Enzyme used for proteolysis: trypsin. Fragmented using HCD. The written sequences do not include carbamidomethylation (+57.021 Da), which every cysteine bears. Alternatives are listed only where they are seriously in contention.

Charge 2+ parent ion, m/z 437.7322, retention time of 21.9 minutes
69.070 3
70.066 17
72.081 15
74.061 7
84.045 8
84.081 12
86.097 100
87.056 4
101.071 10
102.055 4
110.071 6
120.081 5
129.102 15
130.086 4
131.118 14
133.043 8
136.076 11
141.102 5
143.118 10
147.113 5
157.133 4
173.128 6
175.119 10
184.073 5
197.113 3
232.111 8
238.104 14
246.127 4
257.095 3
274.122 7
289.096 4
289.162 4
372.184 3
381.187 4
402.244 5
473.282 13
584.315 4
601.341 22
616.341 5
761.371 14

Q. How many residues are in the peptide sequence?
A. It contains 7 residues.

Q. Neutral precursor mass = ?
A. 873.450 Da, from (m/z − 1.00728) × 2.

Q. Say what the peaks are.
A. 175.12 is y1, 289.16 is y2, 402.24 is y3, 473.28 is y4, 601.34 is y5, 761.37 is y6, 381.19 is y6²⁺, 274.12 is b2, 584.32 is y5-NH3, 246.13 is a2, 289.10 is int(CQ), 84.05 is Imm-Q-NH3, 86.10 is Imm-L/I, 87.06 is Imm-N, 101.07 is Imm-Q, 133.04 is Imm-C(cam)

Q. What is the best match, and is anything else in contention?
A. ICQALNR (high, 99%)

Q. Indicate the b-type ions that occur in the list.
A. b2.

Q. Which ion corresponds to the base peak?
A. The identity of the m/z 86.097 peak is Imm-L/I: the immonium ion of leucine or isoleucine.

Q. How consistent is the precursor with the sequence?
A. We calculate m/z 437.7318, so the error is +0.9 ppm.

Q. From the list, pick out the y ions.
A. y1, y2, y3, y4, y5 and y6.